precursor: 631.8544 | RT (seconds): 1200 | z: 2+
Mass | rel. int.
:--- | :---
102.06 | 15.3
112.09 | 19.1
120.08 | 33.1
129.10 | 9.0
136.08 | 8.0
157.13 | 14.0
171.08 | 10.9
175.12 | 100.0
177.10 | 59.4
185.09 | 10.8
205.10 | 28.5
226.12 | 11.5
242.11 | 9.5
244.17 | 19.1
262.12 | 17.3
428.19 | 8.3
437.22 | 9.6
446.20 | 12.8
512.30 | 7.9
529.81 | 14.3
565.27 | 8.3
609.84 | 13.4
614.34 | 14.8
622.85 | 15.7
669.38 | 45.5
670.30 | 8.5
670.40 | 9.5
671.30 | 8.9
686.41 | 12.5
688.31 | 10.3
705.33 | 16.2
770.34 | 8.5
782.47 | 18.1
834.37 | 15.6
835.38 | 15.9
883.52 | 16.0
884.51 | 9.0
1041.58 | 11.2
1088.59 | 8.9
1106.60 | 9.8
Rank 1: GFGTTIGNALRR, 90%
Modified residues: none
Elemental formula: C54H91N19O16
Bonds covered: 4 of 11
Protein's organism: Nitrospira moscoviensis
Measured neutral mass: 1261.694 Da
Residues whose order the peaks leave open: G1-F2, T4-I6, G7-R11
Explained peaks:
- y1, 175.12
- y6, 686.41
- y10^2+, 529.81
- b2, 205.10
- b3, 262.12
- b11, 1088.59
- y6-17, 669.38
- y7-17, 782.47
- y8-17, 883.52
- y10-17, 1041.58
- b5-18, 446.20
- a2, 177.10
- precursor-18^2+, 622.85
- imm R-17, 112.09
- imm F, 120.08

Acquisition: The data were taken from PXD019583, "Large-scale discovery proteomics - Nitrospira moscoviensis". Sample from Nitrospira moscoviensis. Sample details: strain: M-1; genome: NZ_CP011801.1; material: cells; medium: NOB mineral salts medium with nitrite; setting: membrane bioreactor, steady state; extract: membrane protein fraction (DDM solubilised). Protein cleavage by trypsin. What were the spectra measured on? Q Exactive.